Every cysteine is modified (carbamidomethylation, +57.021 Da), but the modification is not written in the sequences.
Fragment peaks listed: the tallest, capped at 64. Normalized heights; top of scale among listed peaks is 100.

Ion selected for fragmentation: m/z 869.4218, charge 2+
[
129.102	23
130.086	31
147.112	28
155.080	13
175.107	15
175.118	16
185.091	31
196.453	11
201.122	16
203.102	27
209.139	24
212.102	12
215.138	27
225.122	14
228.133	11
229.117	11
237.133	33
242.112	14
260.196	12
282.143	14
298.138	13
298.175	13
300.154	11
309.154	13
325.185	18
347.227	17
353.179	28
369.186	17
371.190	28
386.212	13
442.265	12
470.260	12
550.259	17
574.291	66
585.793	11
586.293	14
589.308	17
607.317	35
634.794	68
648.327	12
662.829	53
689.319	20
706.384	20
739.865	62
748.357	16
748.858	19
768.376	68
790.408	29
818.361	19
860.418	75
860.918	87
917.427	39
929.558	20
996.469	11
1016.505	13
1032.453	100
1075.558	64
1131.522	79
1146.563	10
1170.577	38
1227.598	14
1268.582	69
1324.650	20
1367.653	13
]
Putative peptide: ELGAVHVDVEDTSPNR (confidence 0.99)
Elemental formula: C72H116N22O28; Monoisotopic mass: 1736.8329 Da; Error: -2.2 ppm; Protein: BolA family member 2B (BOLA2B, A0A671URR6); Organism: Sparus aurata
Interpreted peaks:
[
129.102	23 <?>
130.086	31 <?>
147.112	28 <?>
155.080	13 <?>
175.107	15 <?>
175.118	16 <y1>
185.091	31 <SP internal>
196.453	11 <?>
201.122	16 <VE-CO internal>
203.102	27 <?>
209.139	24 <VH-CO internal>
212.102	12 <PN internal>
215.138	27 <a2>
225.122	14 <b2-H2O>
228.133	11 <GAV internal>
229.117	11 <VE internal>
237.133	33 <VH internal>
242.112	14 <?>
260.196	12 <?>
282.143	14 <b3-H2O>
298.138	13 <?>
298.175	13 <?>
300.154	11 <b3>
309.154	13 <?>
325.185	18 <?>
347.227	17 <?>
353.179	28 <b4-H2O>
369.186	17 <y3-NH3>
371.190	28 <b4>
386.212	13 <y3>
442.265	12 <a5>
470.260	12 <b5>
550.259	17 <?>
574.291	66 <y5>
585.793	11 <?>
586.293	14 <?>
589.308	17 <b6-H2O>
607.317	35 <b6>
634.794	68 <y11²⁺>
648.327	12 <?>
662.829	53 <?>
689.319	20 <y6>
706.384	20 <b7>
739.865	62 <?>
748.357	16 <y14²⁺>
748.858	19 <y14²⁺ iso1>
768.376	68 <?>
790.408	29 <?>
818.361	19 <y7>
860.418	75 <p-H2O²⁺>
860.918	87 <p-H2O²⁺ iso1>
917.427	39 <y8>
929.558	20 <?>
996.469	11 <?>
1016.505	13 <?>
1032.453	100 <y9>
1075.558	64 <?>
1131.522	79 <y10>
1146.563	10 <?>
1170.577	38 <?>
1227.598	14 <?>
1268.582	69 <y11>
1324.650	20 <?>
1367.653	13 <y12>
]

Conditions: The specimen is from Sparus aurata. Conditions of this sample: material: skin mucus; treatment: hypoxia. The proteins were cleaved with trypsin. The mass spectrometer was Q Exactive.